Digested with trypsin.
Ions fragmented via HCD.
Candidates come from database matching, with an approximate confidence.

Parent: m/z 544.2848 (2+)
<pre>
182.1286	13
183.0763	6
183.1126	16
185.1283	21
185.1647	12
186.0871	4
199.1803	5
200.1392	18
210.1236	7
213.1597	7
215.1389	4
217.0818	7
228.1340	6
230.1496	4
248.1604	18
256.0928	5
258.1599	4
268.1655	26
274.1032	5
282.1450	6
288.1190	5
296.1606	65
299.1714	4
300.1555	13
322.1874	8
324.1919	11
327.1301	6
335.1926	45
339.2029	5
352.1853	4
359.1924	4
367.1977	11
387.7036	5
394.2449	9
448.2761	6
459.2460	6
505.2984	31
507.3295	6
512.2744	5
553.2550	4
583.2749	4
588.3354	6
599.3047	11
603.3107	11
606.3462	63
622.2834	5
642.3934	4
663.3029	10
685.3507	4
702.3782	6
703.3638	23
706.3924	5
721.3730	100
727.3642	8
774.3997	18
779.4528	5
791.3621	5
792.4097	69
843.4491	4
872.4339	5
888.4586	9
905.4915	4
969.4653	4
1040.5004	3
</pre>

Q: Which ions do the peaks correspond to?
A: 248.1604 y2; 335.1926 y3; 448.2761 y4; 505.2984 y5; 606.3462 y6; 721.3730 y7; 792.4097 y8; 905.4915 y9; 183.0763 b2; 296.1606 b3; 367.1977 b4; 583.2749 b6; 230.1496 y2-H2O; 588.3354 y6-H2O; 703.3638 y7-H2O; 352.1853 y7-H2O++; 774.3997 y8-H2O; 387.7036 y8-H2O++; 622.2834 b7-H2O; 268.1655 a3; 339.2029 a4; 185.1283 int AL; 217.0818 int DT; 256.0928 int DTG-H2O; 274.1032 int DTG; 288.1190 int ADT; 300.1555 int LAD; 359.1924 int TGLS

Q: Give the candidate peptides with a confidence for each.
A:
  [-17.0265]-QALADTGLSTK - secure

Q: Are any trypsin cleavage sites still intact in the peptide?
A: Missed cleavages: none.

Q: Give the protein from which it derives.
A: Alpha oxoglutarate ferredoxin oxidoreductase, alpha subunit (CT0163, Q8KG07), residues 157 to 167.

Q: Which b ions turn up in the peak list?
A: b2, b3, b4 and b6.